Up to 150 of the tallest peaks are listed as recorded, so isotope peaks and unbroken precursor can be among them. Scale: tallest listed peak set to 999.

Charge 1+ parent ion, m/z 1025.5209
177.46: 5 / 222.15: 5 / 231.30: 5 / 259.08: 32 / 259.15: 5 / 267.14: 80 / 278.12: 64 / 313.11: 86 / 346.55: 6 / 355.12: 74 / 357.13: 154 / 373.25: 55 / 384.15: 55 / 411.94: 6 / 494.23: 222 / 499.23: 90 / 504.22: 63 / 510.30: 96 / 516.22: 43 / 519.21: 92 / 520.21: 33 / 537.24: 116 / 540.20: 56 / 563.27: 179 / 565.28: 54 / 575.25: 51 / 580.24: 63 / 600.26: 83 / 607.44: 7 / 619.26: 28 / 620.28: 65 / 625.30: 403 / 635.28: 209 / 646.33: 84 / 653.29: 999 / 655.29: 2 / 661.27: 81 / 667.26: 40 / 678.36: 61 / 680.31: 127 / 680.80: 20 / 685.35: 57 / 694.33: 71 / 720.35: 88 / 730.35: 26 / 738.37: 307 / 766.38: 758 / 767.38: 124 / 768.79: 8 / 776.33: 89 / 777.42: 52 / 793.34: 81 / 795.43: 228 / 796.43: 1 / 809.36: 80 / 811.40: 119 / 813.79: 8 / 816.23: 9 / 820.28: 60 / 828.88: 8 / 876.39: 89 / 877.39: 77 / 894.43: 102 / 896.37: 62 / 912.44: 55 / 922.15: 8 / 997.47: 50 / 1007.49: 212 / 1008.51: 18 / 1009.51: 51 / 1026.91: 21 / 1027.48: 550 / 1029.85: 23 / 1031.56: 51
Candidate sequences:
  TEVADHIQL: 98%
Mods: none; Chemical formula: C44H72N12O16; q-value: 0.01; Organism: Homo sapiens
Matched peaks:
| m/z | ion |
|---|---|
| 373.25 | y3 |
| 510.30 | y4 |
| 795.43 | y7 |
| 516.22 | b5 |
| 653.29 | b6 |
| 766.38 | b7 |
| 894.43 | b8 |
| 678.36 | y6-H2O |
| 777.42 | y7-H2O |
| 635.28 | b6-H2O |
| 876.39 | b8-H2O |
| 625.30 | a6 |
| 738.37 | a7 |
| 1007.49 | precursor-H2O |
| 494.23 | internal DHIQ |
| 767.38 | b7 13C |
| 796.43 | y7 13C |
| 877.39 | b8-H2O 13C |
| 1008.51 | precursor-H2O 13C |

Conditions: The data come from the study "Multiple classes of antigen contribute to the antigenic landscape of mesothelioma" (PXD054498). Origin (species): Homo sapiens. Sample conditions: material: pleural effusion cells; clinical group: epithelioid malignant pleural mesothelioma; extract: HLA class I peptides (W6/32 immunoprecipitation). Sample preparation did not include digestion with a protease. Acquisition instrument: Bruker Daltonics timsTOF series.